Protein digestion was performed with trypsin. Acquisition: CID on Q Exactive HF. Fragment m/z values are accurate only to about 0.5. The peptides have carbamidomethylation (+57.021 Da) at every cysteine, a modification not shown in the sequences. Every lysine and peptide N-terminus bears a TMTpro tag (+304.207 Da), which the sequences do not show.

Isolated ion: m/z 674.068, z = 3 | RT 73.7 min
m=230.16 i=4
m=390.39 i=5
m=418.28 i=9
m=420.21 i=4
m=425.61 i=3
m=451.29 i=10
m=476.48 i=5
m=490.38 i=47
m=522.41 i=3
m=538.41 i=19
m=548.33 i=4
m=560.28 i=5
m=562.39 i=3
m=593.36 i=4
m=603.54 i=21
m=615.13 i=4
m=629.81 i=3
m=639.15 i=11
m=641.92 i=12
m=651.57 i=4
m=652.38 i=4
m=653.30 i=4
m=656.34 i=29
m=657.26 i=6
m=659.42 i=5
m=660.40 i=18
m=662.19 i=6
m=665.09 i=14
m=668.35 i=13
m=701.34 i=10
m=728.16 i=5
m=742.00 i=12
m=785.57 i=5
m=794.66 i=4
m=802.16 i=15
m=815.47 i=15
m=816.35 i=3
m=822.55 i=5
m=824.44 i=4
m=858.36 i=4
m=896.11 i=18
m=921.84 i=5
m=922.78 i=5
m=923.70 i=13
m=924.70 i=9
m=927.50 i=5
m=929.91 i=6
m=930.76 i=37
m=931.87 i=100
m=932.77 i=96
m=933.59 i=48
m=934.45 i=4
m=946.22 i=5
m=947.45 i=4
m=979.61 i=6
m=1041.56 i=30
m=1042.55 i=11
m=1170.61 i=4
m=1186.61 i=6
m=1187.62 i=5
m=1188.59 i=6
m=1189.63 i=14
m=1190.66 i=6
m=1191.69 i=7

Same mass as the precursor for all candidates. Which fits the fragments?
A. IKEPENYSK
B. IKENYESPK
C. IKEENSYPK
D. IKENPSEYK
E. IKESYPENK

IKEPENYSK, choice A.

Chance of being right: 0.99
Fragment ions: a1 at 390.39; b1 at 418.28; y1 at 451.29; b3++ at 490.38; y2 at 538.41; b5++ at 603.54; b6++ at 660.40; prec-H2O+++ at 668.35; y3 at 701.34; b7++ at 742.00; b8++ at 785.57; y8++ at 802.16; y4 at 815.47; y4 isotope at 816.35; a2 at 822.55; y5-NH3 at 927.50; b3 at 979.61; y6 at 1041.56; y6 isotope at 1042.55; y7 at 1170.61